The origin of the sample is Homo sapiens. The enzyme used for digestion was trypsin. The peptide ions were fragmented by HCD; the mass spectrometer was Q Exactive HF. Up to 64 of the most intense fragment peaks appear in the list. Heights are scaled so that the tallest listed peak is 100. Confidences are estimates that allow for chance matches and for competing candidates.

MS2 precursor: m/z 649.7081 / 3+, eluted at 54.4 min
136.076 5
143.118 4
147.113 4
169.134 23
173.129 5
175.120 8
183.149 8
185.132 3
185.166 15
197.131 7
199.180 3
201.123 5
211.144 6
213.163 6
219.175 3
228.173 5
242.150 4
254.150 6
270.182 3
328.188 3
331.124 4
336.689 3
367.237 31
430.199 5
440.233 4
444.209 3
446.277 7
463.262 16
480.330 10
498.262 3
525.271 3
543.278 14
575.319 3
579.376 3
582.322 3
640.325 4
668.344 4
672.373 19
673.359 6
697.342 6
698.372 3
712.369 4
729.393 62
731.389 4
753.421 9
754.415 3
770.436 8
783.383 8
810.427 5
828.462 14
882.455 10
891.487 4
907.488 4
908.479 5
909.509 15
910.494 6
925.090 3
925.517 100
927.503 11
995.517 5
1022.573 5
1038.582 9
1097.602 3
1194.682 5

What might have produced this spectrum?
1. VLDSGAPIK[Formyl]IPVGPETLGR (prob. 90%)

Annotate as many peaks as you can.
m/z 175.120: y1
m/z 446.277: y4
m/z 575.319: y5
m/z 672.373: y6
m/z 336.689: y6²⁺
m/z 729.393: y7
m/z 828.462: y8
m/z 925.517: y9
m/z 463.262: y9²⁺
m/z 1194.682: y11
m/z 213.163: b2
m/z 328.188: b3
m/z 543.278: b6
m/z 640.325: b7
m/z 753.421: b8
m/z 909.509: b9
m/z 712.369: y7-NH3
m/z 908.479: y9-NH3
m/z 525.271: b6-H2O
m/z 891.487: b9-H2O
m/z 185.166: a2
m/z 169.134: internal PV-CO
m/z 183.149: internal PI-CO
m/z 197.131: internal PV
m/z 211.144: internal PI
m/z 254.150: internal PVG
m/z 270.182: internal IK[Formyl]
m/z 331.124: internal DSGA
m/z 367.237: internal PIK[Formyl]
m/z 498.262: internal PETLG

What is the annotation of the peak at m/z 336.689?
Ion y6²⁺ is the peak at m/z 336.689: the last 6 residues (PETLGR), charge 2+.

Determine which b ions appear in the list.
b2, b3, b6, b7, b8 and b9.

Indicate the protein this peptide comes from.
ATP synthase F(1) complex subunit beta, mitochondrial (ATP5F1B, P06576), residues 125 to 143.

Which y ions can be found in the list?
y1, y4, y5, y6, y7, y8, y9 and y11.